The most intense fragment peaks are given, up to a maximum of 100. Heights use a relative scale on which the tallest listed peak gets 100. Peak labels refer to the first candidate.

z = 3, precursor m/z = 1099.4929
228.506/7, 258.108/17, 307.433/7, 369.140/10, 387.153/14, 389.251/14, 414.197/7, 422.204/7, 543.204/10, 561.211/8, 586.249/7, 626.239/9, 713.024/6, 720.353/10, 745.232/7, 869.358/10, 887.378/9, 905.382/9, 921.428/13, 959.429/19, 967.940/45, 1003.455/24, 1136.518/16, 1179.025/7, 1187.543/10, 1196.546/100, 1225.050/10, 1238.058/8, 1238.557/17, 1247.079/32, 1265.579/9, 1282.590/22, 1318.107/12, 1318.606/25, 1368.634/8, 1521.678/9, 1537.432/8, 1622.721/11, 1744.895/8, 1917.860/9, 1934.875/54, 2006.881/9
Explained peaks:
int(QE)	258.11
int(QEE-H2O)	369.14
int(QEE)	387.15
y3	389.25
int(PSQT)	414.20
b5-H2O	543.20
b5	561.21
y6	720.35
b9-H2O	887.38
b9	905.38
y8	921.43
y17-NH3²⁺	959.43
y17²⁺	967.94
y18²⁺	1003.46
y10	1136.52
y22-H2O²⁺	1187.54
y22²⁺	1196.55
y23-H2O²⁺	1238.06
y23-NH3²⁺	1238.56
y23²⁺	1247.08
y24²⁺	1282.59
y25²⁺	1318.11
y25²⁺ M+1	1318.61
y26²⁺	1368.63
y13	1521.68
y14	1622.72
y17-NH3	1917.86
y17	1934.88
Best hit: SSQEETAATPSTTAPSQTQQESQSNSEDNKK
Chance of being right: 90%
Competing matches: -
Formula: C129H210N40O61 | Monoisotopic mass: 3295.4560 Da | Precursor error: +0.3 ppm | Matched intensity: 83% | Source protein: small monomeric GTPase (EHI_196530, C4MAI1) | Protein positions: 169-199 | Precursor neutral mass: 3295.457 Da

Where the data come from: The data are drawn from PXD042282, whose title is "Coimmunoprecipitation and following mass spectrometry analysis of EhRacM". Organism: Entamoeba histolytica HM-1:IMSS. The sample: strain: HM-1:IMSS; material: trophozoites; genotype: empty vector (pEhEx-HA mock); treatment: DSP crosslinking; medium: BIS medium; extract: anti-HA co-immunoprecipitation eluate. The peptides result from digestion with trypsin. Acquired on Orbitrap Fusion Lumos.